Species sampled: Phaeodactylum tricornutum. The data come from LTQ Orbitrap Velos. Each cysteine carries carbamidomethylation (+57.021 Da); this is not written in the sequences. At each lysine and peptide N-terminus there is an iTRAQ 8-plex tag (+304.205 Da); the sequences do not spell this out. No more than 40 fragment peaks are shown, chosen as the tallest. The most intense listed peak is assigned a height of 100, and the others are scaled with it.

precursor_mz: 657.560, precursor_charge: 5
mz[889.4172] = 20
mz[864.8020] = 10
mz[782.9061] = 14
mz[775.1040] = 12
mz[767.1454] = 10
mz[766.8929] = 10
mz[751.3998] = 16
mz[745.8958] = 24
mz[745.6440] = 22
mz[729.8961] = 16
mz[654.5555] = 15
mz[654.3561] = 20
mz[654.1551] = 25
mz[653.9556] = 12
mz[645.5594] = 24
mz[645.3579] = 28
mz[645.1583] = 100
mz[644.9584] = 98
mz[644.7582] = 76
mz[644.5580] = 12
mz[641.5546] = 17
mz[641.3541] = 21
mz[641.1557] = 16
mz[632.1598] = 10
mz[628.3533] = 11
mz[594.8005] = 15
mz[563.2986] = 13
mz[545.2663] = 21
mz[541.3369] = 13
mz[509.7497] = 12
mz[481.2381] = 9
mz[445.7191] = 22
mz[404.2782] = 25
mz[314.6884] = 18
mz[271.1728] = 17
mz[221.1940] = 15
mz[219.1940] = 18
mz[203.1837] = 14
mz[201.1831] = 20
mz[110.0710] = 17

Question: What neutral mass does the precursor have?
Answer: That works out to 3282.764 Da: (m/z − 1.00728) × 5.

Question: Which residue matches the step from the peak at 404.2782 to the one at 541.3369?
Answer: The interval measures 137.0587 and matches histidine (H), residue mass 137.0589.

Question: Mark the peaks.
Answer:
645.1583  prec-CH4SO^5+2i
644.9584  prec-CH4SO^5+i
644.7582  prec-CH4SO^5
645.3579  prec-CH4SO^5+3i
404.2782  b1
654.1551  prec-NH3^5
445.7191  b5^2
545.2663  b8^2
654.3561  prec-NH3^5+i
889.4172  y7
314.6884  b3^2
110.0710  imm. H
271.1728  b2^2
594.8005  b9^2
654.5555  prec-NH3^5+2i
782.9061  y11^2
541.3369  b2
563.2986  y4
509.7497  b7^2
653.9556  prec-H2O^5
775.1040  y16^3
481.2381  b6^2

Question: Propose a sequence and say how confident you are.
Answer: VHSM(ox)DAGAVVKGEGKPNDLM(ox)QR
Confidence in the match: 0.99

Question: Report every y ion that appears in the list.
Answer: y4, y7, y11 and y16.